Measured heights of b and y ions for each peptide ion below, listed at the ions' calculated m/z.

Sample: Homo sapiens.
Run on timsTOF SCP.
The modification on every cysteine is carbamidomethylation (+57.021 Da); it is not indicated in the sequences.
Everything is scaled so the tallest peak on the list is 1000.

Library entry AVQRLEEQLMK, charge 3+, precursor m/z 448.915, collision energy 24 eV
278.153 = 245 = y2
391.237 = 314 = y3
455.272 = 340 = b4
519.296 = 78 = y4
523.787 = 340 = y8 2+
587.816 = 1000 = y9 2+
637.350 = 326 = y10 2+
648.339 = 141 = y5
777.381 = 268 = y6
890.465 = 141 = y7

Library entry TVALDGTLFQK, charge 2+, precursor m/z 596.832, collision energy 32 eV
272.160 = 321 = b3
385.245 = 421 = b4
422.240 = 1000 = y3
500.271 = 394 = b5
535.324 = 407 = y4
636.372 = 534 = y5
658.341 = 534 = b7
693.393 = 724 = y6
771.425 = 366 = b8
808.420 = 543 = y7
921.504 = 380 = y8
992.541 = 330 = y9
1091.609 = 366 = y10

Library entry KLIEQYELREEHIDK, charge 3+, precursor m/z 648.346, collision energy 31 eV
262.140 = 595 = y2
355.270 = 546 = b3
375.224 = 264 = y3
484.313 = 325 = b4
512.283 = 693 = y4
520.280 = 761 = y8 2+
584.801 = 509 = y9 2+
587.335 = 797 = b9 2+
641.325 = 294 = y5
651.856 = 626 = b10 2+
666.333 = 570 = y10 2+
716.378 = 736 = b11 2+
730.362 = 669 = y11 2+
775.435 = 319 = b6
784.907 = 626 = b12 2+
794.884 = 307 = y12 2+
841.449 = 632 = b13 2+
851.426 = 1000 = y13 2+
898.963 = 442 = b14 2+
907.968 = 552 = y14 2+

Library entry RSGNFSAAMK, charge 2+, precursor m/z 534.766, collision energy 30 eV
278.153 = 717 = y2
349.190 = 796 = y3
415.205 = 546 = b4
507.260 = 645 = y5
562.273 = 756 = b5
649.305 = 592 = b6
654.328 = 428 = y6
720.342 = 1000 = b7
791.379 = 829 = b8
922.420 = 349 = b9

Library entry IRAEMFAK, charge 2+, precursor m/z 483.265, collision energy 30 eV
365.218 = 263 = y3
470.272 = 631 = b4
601.313 = 1000 = b5
696.339 = 606 = y6
748.381 = 950 = b6
819.418 = 399 = b7

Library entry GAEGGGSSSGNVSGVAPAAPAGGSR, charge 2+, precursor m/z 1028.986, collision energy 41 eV
376.194 = 351 = y4
544.284 = 740 = y6
603.237 = 809 = b8
615.321 = 588 = y7
783.411 = 1000 = y9
854.448 = 481 = y10
960.402 = 611 = b12
1010.538 = 527 = y12
1047.434 = 252 = b13
1203.524 = 412 = b15
1274.561 = 76 = b16
1367.703 = 221 = y16

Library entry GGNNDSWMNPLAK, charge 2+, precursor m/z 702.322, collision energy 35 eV
331.234 = 750 = y3
428.287 = 1000 = y4
458.163 = 500 = b5
542.330 = 650 = y5
673.370 = 860 = y6
859.449 = 400 = y7
946.482 = 810 = y8

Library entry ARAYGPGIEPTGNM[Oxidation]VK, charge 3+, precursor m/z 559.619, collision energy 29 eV
393.217 = 691 = y3
519.267 = 901 = b5
673.342 = 716 = b7
762.381 = 1000 = y7
915.468 = 370 = b9

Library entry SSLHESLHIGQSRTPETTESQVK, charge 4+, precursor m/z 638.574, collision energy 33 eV
374.240 = 282 = y3
425.214 = 221 = b4
446.220 = 793 = b8 2+
461.230 = 648 = y8 2+
461.272 = 324 = y4
595.302 = 404 = b11 2+
638.818 = 1000 = b12 2+
641.289 = 484 = b6
754.373 = 404 = b7
774.387 = 455 = y14 2+
1004.516 = 484 = b9
1089.525 = 582 = b20 2+

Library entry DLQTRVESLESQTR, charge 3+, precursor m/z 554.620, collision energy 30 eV
229.118 = 469 = b2
276.167 = 567 = y2
307.666 = 631 = b5 2+
357.201 = 423 = b6 2+
404.225 = 351 = y3
458.225 = 356 = b4
465.238 = 374 = b8 2+
491.257 = 487 = y4
586.301 = 279 = b10 2+
602.818 = 464 = y10 2+
614.326 = 441 = b5
620.300 = 797 = y5
653.341 = 536 = y11 2+
693.847 = 599 = b12 2+
713.394 = 225 = b6
717.371 = 1000 = y12 2+
733.384 = 392 = y6
820.416 = 225 = y7
842.437 = 212 = b7
929.469 = 185 = b8
949.458 = 302 = y8
1042.553 = 365 = b9
1048.527 = 383 = y9

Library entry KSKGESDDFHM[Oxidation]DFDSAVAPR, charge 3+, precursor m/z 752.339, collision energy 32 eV
513.314 = 225 = y5
704.819 = 961 = y12 2+
715.373 = 726 = y7
732.352 = 520 = b7
770.822 = 608 = b13 2+
847.379 = 716 = b8
956.394 = 882 = y17 2+
1063.958 = 1000 = y19 2+

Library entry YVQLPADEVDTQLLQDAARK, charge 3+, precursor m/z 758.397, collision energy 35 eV
263.139 = 223 = b2
374.251 = 26 = y3
391.198 = 1000 = b3
401.233 = 104 = y7 2+
445.288 = 197 = y4
504.282 = 378 = b4
521.804 = 285 = y9 2+
560.315 = 230 = y5
572.328 = 128 = y10 2+
601.334 = 121 = b5
629.841 = 233 = y11 2+
672.372 = 124 = b6
679.375 = 57 = y12 2+
688.374 = 430 = y6
801.458 = 280 = y7
836.929 = 276 = y15 2+
885.455 = 658 = y16 2+
914.542 = 207 = y8
941.997 = 207 = y17 2+
1006.026 = 271 = y18 2+
1042.600 = 166 = y9
1055.561 = 242 = y19 2+
1143.648 = 150 = y10
1258.675 = 24 = y11

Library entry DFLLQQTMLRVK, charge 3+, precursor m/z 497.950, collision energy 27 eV
502.289 = 638 = y8 2+
515.366 = 652 = y4
558.832 = 1000 = y9 2+
615.374 = 752 = y10 2+
747.455 = 511 = y6
875.513 = 532 = y7
1003.572 = 213 = y8
1229.740 = 64 = y10